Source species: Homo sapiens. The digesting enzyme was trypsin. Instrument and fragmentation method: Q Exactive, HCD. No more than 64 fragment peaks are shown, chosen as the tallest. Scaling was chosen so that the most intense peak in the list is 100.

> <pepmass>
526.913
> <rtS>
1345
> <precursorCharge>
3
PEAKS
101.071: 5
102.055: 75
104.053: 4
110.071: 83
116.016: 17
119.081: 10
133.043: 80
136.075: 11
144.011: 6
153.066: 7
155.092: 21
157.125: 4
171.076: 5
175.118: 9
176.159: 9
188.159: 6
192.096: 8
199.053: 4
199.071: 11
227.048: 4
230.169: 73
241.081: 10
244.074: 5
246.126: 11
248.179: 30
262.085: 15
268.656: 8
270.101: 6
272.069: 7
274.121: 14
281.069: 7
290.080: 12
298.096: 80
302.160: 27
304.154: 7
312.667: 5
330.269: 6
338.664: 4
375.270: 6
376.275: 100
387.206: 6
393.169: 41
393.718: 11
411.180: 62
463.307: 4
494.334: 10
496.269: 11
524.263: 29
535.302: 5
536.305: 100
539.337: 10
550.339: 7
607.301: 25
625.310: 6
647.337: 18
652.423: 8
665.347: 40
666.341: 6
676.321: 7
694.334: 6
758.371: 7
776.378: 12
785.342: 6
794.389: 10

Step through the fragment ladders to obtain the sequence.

The precursor is at m/z 526.913, its charge is 3+, and its neutral mass is 1577.717 Da.

y ions, from the C-terminus, starting at water plus a proton (19.018):
y1 376.275: +357.257 = K(+229.16)
y2 536.305: +160.030 = C(+57.02)
y3 665.347: +129.042 = E
y4 794.389: +129.042 = E
From the end of the y ladder to the whole peptide (MH+): 784.34 = an unassigned stretch

From the N-terminus, the b series, with one proton (1.007) as its origin:
b2 298.096: +297.089 = a gap that may be C(+57.02) + H (this step gives no order)
b3 411.180: +113.084 = L/I
b4 524.263: +113.083 = L/I
b5 625.310: +101.047 = T
b6 785.342: +160.032 = C(+57.02)

That gives [gap 297.089]LLTC(cam)EEC(cam)K(tmt); these steps do not settle the rest. Read L as L or I.

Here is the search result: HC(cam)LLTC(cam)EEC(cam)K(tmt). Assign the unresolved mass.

The gap of 297.089 is HC(cam), calculated 297.090.
Total: 1577.720 Da calculated, 1577.717 Da from the precursor.

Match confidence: 0.99
Peak annotations:
376.275: y1
536.305: y2
268.656: y2++
665.347: y3
794.389: y4
298.096: b2
411.180: b3
524.263: b4
625.310: b5
785.342: b6
647.337: y3-H2O
776.378: y4-H2O
607.301: b5-H2O
304.154: b5-H2O++
270.101: a2
496.269: a4
244.074: internal-TC(cam)-H2O
246.126: internal-C(cam)L-CO
262.085: internal-TC(cam)
272.069: internal-C(cam)E-H2O
274.121: internal-C(cam)L
290.080: internal-C(cam)E
387.206: internal-C(cam)LL
102.055: Imm-E
110.071: Imm-H
133.043: Imm-C(cam)
230.169: cleaved tag